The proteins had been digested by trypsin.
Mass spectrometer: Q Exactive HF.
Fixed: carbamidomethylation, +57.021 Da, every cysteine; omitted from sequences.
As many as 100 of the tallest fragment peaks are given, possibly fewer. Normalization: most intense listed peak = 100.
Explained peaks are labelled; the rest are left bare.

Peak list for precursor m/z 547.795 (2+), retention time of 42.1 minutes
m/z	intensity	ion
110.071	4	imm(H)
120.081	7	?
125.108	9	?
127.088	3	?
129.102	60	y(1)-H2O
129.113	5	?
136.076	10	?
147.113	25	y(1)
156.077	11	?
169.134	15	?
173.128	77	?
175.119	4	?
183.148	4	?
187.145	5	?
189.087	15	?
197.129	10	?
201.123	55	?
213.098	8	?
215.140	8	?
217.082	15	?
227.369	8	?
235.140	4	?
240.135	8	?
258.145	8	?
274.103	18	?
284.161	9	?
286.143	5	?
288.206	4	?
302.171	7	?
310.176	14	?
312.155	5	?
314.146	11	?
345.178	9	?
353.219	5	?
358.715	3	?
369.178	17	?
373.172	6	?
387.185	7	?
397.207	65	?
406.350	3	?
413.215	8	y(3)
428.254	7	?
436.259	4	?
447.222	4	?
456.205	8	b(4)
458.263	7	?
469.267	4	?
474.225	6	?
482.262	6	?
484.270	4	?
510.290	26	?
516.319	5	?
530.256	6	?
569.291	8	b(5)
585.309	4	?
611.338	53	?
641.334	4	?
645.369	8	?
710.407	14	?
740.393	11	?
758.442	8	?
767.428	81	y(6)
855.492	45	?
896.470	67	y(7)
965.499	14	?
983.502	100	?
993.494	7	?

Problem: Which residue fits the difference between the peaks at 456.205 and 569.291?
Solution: The difference is 113.086, which corresponds to leucine or isoleucine (L/I), residue mass 113.084.

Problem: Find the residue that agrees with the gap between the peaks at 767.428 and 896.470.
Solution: Peak-to-peak difference 129.042; matches glutamate (E), residue mass 129.043.

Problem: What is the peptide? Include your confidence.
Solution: TPEQLLEHK
Confidence in the match: 0.95